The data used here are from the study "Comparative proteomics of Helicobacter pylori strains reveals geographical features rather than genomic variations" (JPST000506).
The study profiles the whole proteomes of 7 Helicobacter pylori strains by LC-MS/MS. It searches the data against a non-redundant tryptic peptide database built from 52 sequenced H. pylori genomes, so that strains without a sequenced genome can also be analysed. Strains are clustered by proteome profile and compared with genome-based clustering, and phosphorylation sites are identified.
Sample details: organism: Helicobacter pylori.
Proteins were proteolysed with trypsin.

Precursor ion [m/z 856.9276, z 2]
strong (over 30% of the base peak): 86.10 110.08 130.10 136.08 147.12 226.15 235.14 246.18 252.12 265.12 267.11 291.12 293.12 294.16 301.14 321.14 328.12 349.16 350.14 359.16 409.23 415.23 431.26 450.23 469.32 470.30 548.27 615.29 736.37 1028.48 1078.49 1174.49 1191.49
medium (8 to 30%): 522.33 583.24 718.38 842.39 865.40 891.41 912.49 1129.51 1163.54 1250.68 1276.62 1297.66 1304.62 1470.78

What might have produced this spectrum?
YEGINSHNLYLYVK
Reliability: 99%

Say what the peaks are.
147.12 y1, 246.18 y2, 265.12 a2, 293.12 b2, 350.14 b3, 409.23 y3, 522.33 y4, 912.49 y7, 1028.48 b9, 1174.49 b10-17, 1250.68 y10, 1276.62 a11, 1304.62 b11

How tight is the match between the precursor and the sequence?
Referenced to the computed m/z of 856.9358, the error is -9.5 ppm.

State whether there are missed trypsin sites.
Zero missed sites.

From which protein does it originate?
Large ribosomal subunit protein uL4 (rplD, Q9ZJR5, Helicobacter pylori), residues 23 to 36.